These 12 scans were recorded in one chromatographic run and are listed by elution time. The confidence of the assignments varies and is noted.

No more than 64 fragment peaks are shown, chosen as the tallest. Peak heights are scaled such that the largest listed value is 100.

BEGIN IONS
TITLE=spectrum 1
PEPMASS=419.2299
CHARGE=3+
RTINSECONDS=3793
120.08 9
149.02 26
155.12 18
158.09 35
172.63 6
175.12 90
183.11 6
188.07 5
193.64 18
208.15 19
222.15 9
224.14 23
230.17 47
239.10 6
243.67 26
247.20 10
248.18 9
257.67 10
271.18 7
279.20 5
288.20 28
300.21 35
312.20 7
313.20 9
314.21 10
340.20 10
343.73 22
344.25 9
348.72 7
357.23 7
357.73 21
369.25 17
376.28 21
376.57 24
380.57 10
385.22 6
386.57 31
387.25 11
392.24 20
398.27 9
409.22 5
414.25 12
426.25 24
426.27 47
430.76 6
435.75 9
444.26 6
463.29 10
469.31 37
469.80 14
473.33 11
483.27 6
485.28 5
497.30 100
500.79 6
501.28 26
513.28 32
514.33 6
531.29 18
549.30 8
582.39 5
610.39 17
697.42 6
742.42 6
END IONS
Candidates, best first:
#1 [TMT6plex]-RGALSS[Phospho]SLR | 55%
#2 [TMT6plex]-RGALSSS[Phospho]LR | 35%
#3 [TMT6plex]-RGALS[Phospho]SSLR | 10%
Protein match: IQ motif and SEC7 domain-containing protein 2 (Iqsec2, Q5DU25); Protein positions: 1127-1135; Species: Mus musculus
Matched peaks for the leading candidate:
y1-NH3: 158.09
y1: 175.12
b1^2: 193.64
b2^2: 222.15
whole tag: 230.17
b3^2: 257.67
y2-NH3: 271.18
y2: 288.20
b4^2: 314.21
b5-H2O^2: 348.72
y3-H2O: 357.23
b5^2: 357.73
prec-H3PO4^3: 386.57
b6-H3PO4^2: 392.24
b2-NH3: 426.27
b7-H3PO4^2: 435.75
y4-H3PO4: 444.26
b3-NH3: 497.30
b3: 514.33
y5-H3PO4: 531.29
b4-NH3: 610.39
b5-NH3: 697.42

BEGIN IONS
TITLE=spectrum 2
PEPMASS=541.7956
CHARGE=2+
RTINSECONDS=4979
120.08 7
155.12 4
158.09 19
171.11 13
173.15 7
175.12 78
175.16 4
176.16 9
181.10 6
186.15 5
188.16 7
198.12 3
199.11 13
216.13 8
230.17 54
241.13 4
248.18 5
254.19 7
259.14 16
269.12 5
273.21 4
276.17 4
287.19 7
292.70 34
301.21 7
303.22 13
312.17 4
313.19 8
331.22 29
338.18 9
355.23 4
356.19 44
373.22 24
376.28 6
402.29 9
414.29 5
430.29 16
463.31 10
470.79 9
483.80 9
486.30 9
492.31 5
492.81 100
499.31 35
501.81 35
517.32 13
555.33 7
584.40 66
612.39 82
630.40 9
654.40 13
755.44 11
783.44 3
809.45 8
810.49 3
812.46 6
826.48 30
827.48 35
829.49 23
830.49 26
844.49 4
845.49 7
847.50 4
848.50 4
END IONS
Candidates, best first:
#1 [TMT6plex]-TVS[Phospho]LPTR | 98%
Theoretical neutral mass: 1081.5736 Da; Explained intensity: 55%; Protein match: Kinesin-like protein KIF21B (Kif21b, Q9QXL1); Protein positions: 1196-1202; Species: Mus musculus
Matched peaks:
y1-NH3: 158.09
int PT-CO: 171.11
y1: 175.12
int PT-H2O: 181.10
int PT: 199.11
whole tag: 230.17
y2-NH3: 259.14
y2: 276.17
a1: 303.22
b1: 331.22
y3-NH3: 356.19
y3: 373.22
a2: 402.29
b2: 430.29
y4: 486.30
prec-H3PO4^2: 492.81
b3-H3PO4: 499.31
y5-H3PO4: 555.33
b4-H3PO4: 612.39
y6-H3PO4: 654.40
b6-H3PO4: 810.49

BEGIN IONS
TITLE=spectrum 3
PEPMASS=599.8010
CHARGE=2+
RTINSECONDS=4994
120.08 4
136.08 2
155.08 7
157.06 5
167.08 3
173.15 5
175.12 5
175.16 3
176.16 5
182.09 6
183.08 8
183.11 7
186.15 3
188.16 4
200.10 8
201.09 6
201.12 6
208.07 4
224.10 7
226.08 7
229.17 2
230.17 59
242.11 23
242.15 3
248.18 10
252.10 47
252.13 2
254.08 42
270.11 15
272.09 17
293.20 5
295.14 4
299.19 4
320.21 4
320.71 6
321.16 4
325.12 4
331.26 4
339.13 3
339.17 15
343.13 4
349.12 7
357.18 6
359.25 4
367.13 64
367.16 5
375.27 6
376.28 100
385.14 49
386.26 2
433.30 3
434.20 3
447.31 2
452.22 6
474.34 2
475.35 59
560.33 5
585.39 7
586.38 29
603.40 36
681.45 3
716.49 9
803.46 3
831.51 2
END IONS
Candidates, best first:
#1 [Acetyl]-ASS[Phospho]DIQVK[TMT6plex] | 90%
#2 [Acetyl]-AS[Phospho]SDIQVK[TMT6plex] | 5%
Theoretical neutral mass: 1197.5845 Da; Explained intensity: 50%; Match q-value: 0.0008; Protein match: Stathmin (Stmn1, P54227); Protein positions: 2-9; Species: Mus musculus
Matched peaks for the leading candidate:
b2-H2O: 183.08
b2: 201.09
whole tag: 230.17
int IQ: 242.15
b3-H3PO4: 270.11
int DIQ: 357.18
y1-NH3: 359.25
y1: 376.28
b4-H3PO4: 385.14
y2: 475.35
y3-H2O: 585.39
y3-NH3: 586.38
y3: 603.40
y4: 716.49
y5: 831.51

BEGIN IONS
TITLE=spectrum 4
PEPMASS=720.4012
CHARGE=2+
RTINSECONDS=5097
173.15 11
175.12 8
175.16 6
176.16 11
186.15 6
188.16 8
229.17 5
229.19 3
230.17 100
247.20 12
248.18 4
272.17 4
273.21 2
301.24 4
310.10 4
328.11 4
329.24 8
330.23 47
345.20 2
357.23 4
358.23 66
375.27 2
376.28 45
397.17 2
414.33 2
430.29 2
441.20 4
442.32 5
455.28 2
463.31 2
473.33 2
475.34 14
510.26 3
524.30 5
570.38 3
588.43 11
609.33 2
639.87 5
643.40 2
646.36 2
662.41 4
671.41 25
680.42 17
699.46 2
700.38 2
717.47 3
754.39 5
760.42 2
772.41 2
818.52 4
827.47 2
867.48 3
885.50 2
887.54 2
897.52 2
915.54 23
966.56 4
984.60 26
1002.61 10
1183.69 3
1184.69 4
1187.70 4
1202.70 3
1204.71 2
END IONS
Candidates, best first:
#1 [TMT6plex]-QPS[Phospho]TELVK[TMT6plex] | 98%
Theoretical neutral mass: 1438.7838 Da; Explained intensity: 61%; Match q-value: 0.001; Protein match: Probable ATP-dependent RNA helicase DDX10 (Ddx10, Q80Y44); Protein positions: 520-527; Species: Mus musculus
Matched peaks:
whole tag: 230.17
a1: 330.23
b1: 358.23
y1: 376.28
b2: 455.28
y2: 475.34
b3-H3PO4: 524.30
y3: 588.43
prec-H3PO4^2: 671.41
y4-H2O: 699.46
y4: 717.47
b5-H3PO4: 754.39
y5: 818.52
b6-H3PO4: 867.48
y6-H3PO4: 887.54
y7-H3PO4: 984.60

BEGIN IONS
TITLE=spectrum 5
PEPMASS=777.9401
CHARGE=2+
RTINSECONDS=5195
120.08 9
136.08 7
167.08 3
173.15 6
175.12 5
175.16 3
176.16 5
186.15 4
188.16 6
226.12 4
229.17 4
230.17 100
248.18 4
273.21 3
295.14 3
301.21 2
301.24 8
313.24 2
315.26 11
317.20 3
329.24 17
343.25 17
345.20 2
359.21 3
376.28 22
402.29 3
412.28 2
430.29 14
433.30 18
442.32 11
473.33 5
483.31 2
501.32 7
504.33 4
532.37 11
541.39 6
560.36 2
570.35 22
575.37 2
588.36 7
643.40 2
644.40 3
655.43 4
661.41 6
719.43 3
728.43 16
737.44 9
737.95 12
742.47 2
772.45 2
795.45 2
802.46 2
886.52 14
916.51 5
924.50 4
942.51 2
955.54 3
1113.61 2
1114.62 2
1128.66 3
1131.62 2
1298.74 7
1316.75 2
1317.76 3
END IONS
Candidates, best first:
#1 [TMT6plex]-VLVNSAS[Phospho]AQK[TMT6plex] | 95%
Theoretical neutral mass: 1553.8584 Da; Explained intensity: 40%; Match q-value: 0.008; Protein match: CLIP-associating protein 2 (Clasp2, Q8BRT1); Protein positions: 489-498; Species: Mus musculus
Matched peaks:
whole tag: 230.17
a1: 301.24
b1: 329.24
y1: 376.28
b2: 442.32
y2: 504.33
b3: 541.39
y3: 575.37
y4-H3PO4: 644.40
b4: 655.43
b5: 742.47
y6-H3PO4: 802.46
y7-H3PO4: 916.51
y9-H3PO4: 1128.66

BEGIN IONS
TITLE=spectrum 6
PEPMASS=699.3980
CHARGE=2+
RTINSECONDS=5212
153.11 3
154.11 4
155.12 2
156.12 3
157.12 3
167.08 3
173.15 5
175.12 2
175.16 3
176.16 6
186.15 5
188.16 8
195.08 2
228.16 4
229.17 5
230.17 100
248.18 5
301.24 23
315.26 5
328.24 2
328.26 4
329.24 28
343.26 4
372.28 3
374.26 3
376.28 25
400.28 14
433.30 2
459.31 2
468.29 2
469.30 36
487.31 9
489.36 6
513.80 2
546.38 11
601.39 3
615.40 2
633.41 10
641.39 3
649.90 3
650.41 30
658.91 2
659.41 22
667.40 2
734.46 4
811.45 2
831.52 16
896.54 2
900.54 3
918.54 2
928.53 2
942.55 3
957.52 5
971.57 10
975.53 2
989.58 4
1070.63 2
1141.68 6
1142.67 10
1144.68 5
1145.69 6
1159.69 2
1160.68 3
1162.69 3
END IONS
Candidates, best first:
#1 [TMT6plex]-VAS[Phospho]PTSGLK[TMT6plex] | 99%
Theoretical neutral mass: 1396.7733 Da; Explained intensity: 63%; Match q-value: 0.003; Protein match: Insulin receptor substrate 2 (Irs2, P81122); Protein positions: 1087-1095; Species: Mus musculus
Matched peaks:
whole tag: 230.17
a1: 301.24
b1: 329.24
a2: 372.28
y1: 376.28
b2: 400.28
b3-H3PO4: 469.30
y2: 489.36
y3: 546.38
y4-H2O: 615.40
y4: 633.41
prec-H3PO4^2: 650.41
b5-H3PO4: 667.40
y5: 734.46
b7-H3PO4: 811.45
y6: 831.52
y7-H3PO4: 900.54
y8-H3PO4: 971.57

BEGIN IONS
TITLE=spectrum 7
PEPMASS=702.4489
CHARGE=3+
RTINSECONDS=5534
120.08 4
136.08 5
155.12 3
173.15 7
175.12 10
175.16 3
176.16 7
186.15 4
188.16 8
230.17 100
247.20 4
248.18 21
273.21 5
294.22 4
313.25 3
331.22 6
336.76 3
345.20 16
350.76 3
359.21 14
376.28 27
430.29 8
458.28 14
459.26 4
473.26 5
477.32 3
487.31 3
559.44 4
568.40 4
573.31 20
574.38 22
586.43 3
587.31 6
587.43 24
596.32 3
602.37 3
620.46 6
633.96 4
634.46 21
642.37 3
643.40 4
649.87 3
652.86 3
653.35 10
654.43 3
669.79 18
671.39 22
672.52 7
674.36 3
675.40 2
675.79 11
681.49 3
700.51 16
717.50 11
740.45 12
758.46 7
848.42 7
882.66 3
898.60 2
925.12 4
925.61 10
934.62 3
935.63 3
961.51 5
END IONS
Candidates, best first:
#1 [TMT6plex]-K[TMT6plex]IPLK[TMT6plex]PS[Phospho]PTK[TMT6plex] | 99%
Theoretical neutral mass: 2104.3196 Da; Explained intensity: 49%; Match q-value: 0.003; Protein match: Phosphatidylinositol 4-phosphate 5-kinase type-1 alpha (Pip5k1a, P70182); Protein positions: 437-446; Species: Mus musculus
Matched peaks:
whole tag: 230.17
b1^2: 294.22
b2^2: 350.76
y1: 376.28
y2: 477.32
a1: 559.44
int PLK[TMT6plex]: 568.40
y3: 574.38
b1: 587.43
b5^2: 634.46
y4-H3PO4: 643.40
y8-H3PO4^2: 654.43
prec-H3PO4^3: 669.79
a2: 672.52
int IPLK[TMT6plex]: 681.49
b2: 700.51
b7-H3PO4^2: 717.50
y5-H3PO4: 740.45

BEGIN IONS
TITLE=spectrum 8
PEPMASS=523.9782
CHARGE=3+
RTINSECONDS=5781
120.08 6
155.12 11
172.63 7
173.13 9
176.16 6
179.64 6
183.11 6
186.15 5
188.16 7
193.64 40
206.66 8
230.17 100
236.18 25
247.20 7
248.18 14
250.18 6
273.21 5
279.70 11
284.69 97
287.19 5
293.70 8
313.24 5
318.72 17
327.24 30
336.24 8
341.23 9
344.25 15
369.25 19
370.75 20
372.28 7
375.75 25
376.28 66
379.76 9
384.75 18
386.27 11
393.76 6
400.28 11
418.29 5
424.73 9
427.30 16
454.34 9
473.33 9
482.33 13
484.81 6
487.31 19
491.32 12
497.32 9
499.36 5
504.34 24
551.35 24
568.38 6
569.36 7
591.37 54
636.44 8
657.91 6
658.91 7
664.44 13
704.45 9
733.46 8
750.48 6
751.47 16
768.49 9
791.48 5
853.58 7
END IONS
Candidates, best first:
#1 [TMT6plex]-RLS[Phospho]LSLSQK[TMT6plex] | 98%
Theoretical neutral mass: 1568.9057 Da; Explained intensity: 53%; Protein match: Striated muscle-specific serine/threonine-protein kinase (Speg, Q62407); Protein positions: 2411-2419; Species: Mus musculus
Matched peaks:
b1^2: 193.64
whole tag: 230.17
b2^2: 250.18
b3-H3PO4^2: 284.69
b4-H3PO4^2: 341.23
y1: 376.28
b5-H3PO4^2: 384.75
b1: 386.27
b5-H2O^2: 424.73
b2-NH3: 482.33
b7-H3PO4^2: 484.81
y2-NH3: 487.31
prec-H3PO4^3: 491.32
b2: 499.36
y2: 504.34
b3-H3PO4: 568.38
y3: 591.37
y4: 704.45
b5-H3PO4: 768.49
y5: 791.48

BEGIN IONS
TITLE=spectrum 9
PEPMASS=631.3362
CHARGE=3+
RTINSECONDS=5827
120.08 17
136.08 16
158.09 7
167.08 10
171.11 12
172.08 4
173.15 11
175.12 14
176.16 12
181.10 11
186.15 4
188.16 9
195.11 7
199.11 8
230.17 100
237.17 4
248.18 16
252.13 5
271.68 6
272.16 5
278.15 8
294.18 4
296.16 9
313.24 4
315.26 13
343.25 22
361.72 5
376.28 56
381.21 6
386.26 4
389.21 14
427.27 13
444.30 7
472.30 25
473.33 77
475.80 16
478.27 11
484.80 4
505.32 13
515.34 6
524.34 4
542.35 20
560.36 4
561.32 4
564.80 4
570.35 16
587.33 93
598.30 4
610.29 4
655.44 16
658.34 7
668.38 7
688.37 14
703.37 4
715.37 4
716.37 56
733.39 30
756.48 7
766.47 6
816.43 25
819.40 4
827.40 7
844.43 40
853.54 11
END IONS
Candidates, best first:
#1 [TMT6plex]-LEDEQPPTLS[Phospho]PK[TMT6plex] | 99%
Theoretical neutral mass: 1890.9746 Da; Explained intensity: 69%; Protein match: Calcium-activated potassium channel subunit alpha-1 (Kcnma1, Q08460); Protein positions: 702-713; Species: Mus musculus
Matched peaks:
int PT-CO: 171.11
int PT-H2O: 181.10
int PP: 195.11
int PT: 199.11
whole tag: 230.17
y2^2: 237.17
y3-H3PO4^2: 271.68
int PPT-H2O: 278.15
int PPT: 296.16
a1: 315.26
b1: 343.25
y1: 376.28
y6-H3PO4^2: 427.27
a2: 444.30
b2: 472.30
y2: 473.33
y7-H3PO4^2: 475.80
y3-H3PO4: 542.35
b3: 587.33
y4-H3PO4: 655.44
a4: 688.37
b4: 716.37
y5-H3PO4: 756.48
a5: 816.43
b5-NH3: 827.40
b5: 844.43
y6-H3PO4: 853.54

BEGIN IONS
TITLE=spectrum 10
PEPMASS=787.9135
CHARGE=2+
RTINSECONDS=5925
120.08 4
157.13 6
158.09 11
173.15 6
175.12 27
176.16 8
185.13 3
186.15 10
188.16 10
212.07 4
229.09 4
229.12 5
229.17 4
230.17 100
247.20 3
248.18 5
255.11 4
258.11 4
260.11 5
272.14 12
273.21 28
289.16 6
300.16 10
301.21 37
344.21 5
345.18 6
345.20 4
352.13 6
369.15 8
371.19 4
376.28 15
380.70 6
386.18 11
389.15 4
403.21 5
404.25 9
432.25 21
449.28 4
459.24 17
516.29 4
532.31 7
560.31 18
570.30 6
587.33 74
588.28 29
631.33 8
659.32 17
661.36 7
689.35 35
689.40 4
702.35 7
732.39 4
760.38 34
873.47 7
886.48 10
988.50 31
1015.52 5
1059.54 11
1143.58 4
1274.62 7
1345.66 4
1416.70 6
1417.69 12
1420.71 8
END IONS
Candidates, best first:
#1 [TMT6plex]-AMQEAIDAINNR | 99%
Theoretical neutral mass: 1573.8085 Da; Explained intensity: 73%; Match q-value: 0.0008; Protein match: Kinesin-like protein KIF21B (Kif21b, Q9QXL1); Protein positions: 441-452; Species: Mus musculus
Matched peaks:
int AI-CO: 157.13
y1-NH3: 158.09
y1: 175.12
int AI: 185.13
int NN: 229.09
int ID: 229.12
whole tag: 230.17
int QE: 258.11
int MQ: 260.11
y2-NH3: 272.14
a1: 273.21
y2: 289.16
int AID: 300.16
b1: 301.21
int AIDA: 371.19
y3-NH3: 386.18
int MQE: 389.15
y3: 403.21
a2: 404.25
b2: 432.25
y4: 516.29
a3: 532.31
b3: 560.31
y5-NH3: 570.30
y5: 587.33
a4: 661.36
b4: 689.35
y6: 702.35
a5: 732.39
b5: 760.38
b6: 873.47
y8: 886.48
b7: 988.50
y9: 1015.52
b8: 1059.54
y10: 1143.58
y11: 1274.62

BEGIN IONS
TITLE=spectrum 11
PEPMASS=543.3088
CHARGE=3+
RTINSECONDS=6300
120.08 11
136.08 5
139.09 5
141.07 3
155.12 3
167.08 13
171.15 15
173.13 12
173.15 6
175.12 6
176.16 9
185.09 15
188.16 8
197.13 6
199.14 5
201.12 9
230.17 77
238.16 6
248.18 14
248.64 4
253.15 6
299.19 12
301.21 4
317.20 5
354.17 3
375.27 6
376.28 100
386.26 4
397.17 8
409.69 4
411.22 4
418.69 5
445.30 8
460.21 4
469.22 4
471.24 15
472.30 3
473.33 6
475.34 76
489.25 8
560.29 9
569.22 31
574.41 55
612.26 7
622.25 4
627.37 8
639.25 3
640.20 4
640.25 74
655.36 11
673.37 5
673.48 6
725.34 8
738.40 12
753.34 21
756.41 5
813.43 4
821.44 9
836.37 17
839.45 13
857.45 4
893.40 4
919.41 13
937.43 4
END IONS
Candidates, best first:
#1 [TMT6plex]-S[Phospho]GDALTTVVVK[TMT6plex] | 99%
Theoretical neutral mass: 1626.8999 Da; Explained intensity: 67%; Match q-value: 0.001; Protein match: Smad nuclear-interacting protein 1 (Snip1, Q8BIZ6); Protein positions: 18-28; Species: Mus musculus
Matched peaks:
int VV-CO: 171.15
int TV-CO: 173.13
int VV: 199.14
int TV: 201.12
whole tag: 230.17
y1: 376.28
b1: 397.17
b3-H3PO4: 471.24
y2: 475.34
b3: 569.22
y3: 574.41
a4: 612.26
b4-H2O: 622.25
b4: 640.25
b5-H3PO4: 655.36
y4: 673.48
a5: 725.34
b5: 753.34
b6-H3PO4: 756.41
b6-H2O: 836.37
b7-H3PO4: 857.45
b7-H2O: 937.43

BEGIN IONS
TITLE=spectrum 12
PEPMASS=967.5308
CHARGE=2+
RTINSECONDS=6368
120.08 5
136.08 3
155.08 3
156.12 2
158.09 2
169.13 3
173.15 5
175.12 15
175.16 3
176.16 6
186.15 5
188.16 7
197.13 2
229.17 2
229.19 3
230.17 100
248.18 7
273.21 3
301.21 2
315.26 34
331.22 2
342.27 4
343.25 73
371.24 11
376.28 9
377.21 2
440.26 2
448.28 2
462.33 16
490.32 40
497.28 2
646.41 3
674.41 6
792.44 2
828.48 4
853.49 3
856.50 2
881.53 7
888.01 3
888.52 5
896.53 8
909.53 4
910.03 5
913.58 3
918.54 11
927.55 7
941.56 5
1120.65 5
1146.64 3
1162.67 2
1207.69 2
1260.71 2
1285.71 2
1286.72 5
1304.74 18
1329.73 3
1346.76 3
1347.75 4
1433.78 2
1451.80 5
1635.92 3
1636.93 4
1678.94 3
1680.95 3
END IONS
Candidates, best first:
#1 [TMT6plex]-LFPSPGLPTRTS[Phospho]PVR | 85%
#2 [TMT6plex]-LFPSPGLPTRT[Phospho]SPVR | 5%
#3 [TMT6plex]-LFPSPGLPT[Phospho]RTSPVR | 5%
Theoretical neutral mass: 1933.0389 Da; Explained intensity: 66%; Protein match: Patatin-like phospholipase domain-containing protein 6 (Pnpla6, Q3TRM4); Protein positions: 335-349; Species: Mus musculus
Matched peaks for the leading candidate:
immonium F: 120.08
int PG: 155.08
y1-NH3: 158.09
int PV-CO: 169.13
y1: 175.12
int PV: 197.13
whole tag: 230.17
a1: 315.26
b1: 343.25
y3: 371.24
y4-H3PO4: 440.26
a2: 462.33
b2: 490.32
a4: 646.41
b4: 674.41
b6: 828.48
a7: 913.58
prec-H3PO4^2: 918.54
b7: 941.56
y11-H3PO4: 1162.67
y13-H3PO4: 1346.76
y13-H3PO4 iso1: 1347.75

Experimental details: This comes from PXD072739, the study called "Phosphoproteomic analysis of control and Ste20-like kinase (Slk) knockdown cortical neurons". Species: Mus musculus. Proteolytic enzyme: trypsin. The fragmentation method was HCD, and the measurements were made on Q Exactive.